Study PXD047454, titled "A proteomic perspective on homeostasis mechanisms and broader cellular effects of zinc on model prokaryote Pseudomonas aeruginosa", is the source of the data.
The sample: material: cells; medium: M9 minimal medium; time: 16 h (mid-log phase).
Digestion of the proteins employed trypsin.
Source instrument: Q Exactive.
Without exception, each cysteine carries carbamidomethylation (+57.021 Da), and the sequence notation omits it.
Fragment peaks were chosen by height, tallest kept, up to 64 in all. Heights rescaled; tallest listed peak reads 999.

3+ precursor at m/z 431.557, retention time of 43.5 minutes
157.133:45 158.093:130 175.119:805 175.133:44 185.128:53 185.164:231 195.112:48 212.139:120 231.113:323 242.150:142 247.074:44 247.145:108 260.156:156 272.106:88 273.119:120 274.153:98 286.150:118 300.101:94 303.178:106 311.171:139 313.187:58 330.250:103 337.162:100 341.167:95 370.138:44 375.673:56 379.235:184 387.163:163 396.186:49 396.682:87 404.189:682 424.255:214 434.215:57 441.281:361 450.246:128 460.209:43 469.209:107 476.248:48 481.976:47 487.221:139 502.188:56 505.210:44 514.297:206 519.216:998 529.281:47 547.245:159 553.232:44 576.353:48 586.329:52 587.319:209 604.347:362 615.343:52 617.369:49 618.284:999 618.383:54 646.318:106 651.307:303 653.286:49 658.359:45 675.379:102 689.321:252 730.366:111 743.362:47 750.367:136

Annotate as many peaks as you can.
y1 175.119, y3 404.189, y4 519.216, y5 618.284, y6 689.321, b4 441.281, b5 604.347, b6 675.379, y1-NH3 158.093, y2-NH3 273.119, y3-NH3 387.163, y4-NH3 502.188, b4-NH3 424.255, b4-H2O++ 212.139, b5-H2O 586.329, b5-NH3 587.319, b6-NH3 658.359, a5 576.353, int AL-CO 157.133, int AL 185.128, int LQ 242.150, int ALQ 313.187, int ALQY 476.248

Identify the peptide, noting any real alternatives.
KALQYAVDNDR
Match confidence: very strong, 99%
Probably co-isolated: AAHGLPPVDEQR, 3+, precursor 430.56. Ions: y2 303.178, b4 337.162, b5 450.246, y4 547.245, y5 646.318